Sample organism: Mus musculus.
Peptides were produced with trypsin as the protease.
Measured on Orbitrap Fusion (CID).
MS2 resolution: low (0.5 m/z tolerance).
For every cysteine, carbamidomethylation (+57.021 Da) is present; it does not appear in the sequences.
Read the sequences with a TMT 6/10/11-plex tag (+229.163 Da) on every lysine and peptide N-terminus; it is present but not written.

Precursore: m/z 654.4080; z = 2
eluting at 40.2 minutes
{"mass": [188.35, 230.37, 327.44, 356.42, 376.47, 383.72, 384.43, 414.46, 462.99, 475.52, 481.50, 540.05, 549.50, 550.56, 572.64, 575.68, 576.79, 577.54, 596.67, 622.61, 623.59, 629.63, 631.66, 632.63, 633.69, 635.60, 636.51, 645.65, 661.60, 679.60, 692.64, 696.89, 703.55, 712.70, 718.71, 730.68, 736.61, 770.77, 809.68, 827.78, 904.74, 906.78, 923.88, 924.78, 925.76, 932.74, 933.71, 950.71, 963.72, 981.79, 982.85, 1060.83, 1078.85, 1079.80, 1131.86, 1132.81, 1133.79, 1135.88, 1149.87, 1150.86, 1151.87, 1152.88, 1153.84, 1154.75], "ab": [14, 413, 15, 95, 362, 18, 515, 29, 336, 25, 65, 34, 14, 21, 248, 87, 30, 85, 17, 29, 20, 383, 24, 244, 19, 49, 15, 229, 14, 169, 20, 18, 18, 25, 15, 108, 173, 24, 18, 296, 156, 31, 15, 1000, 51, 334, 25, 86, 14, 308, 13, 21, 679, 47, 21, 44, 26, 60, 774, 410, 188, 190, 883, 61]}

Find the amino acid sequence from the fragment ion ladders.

Taking the precursor at m/z 654.4080 with its charge of 2+, we get a neutral mass of 1306.801 Da.

y ladder (C-terminus first), start = water + proton (19.018):
y1 376.47: +357.45 = K(+229.16)
y2 475.52: +99.05 = V
y3 572.64: +97.12 = P
y4 629.63: +56.99 = G
y5 730.68: +101.05 = T
y6 827.78: +97.10 = P
y7 924.78: +97.00 = P
y8 981.79: +57.01 = G
Step from the final y ion to the whole peptide (MH+): 326.02 = P with the terminal +229.16

Series: b; read from: N-terminus; start: a proton (1.007):
b1 327.44: +326.43 = P with the terminal +229.16
b2 384.43: +56.99 = G
b3 481.50: +97.07 = P
b5 679.60: +198.10 = perhaps P + T, or V + V (order unknown)
b6 736.61: +57.01 = G
b8 932.74: +196.13 = perhaps P + V (order unknown)
MH+ less water exceeds the last b ion by 357.06, corresponding to K(+229.16)

Result: PGPPTGPVK, 1306.801 Da (calculated).

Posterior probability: 0.99
Explained peaks: b1 327.44, a2 356.42, y1 376.47, b2 384.43, y6++ 414.46, y7++ 462.99, y2 475.52, b3 481.50, a4 550.56, y3 572.64, y4 629.63, parent-H2O++ 645.65, b5-H2O 661.60, b5 679.60, y5-H2O 712.70, y5 730.68, b6 736.61, y6-H2O 809.68, y6 827.78, a8 904.74, y7-H2O 906.78, y7 924.78, y7 13C 925.76, b8 932.74, b8 13C 933.71, y8 981.79, y8 13C 982.85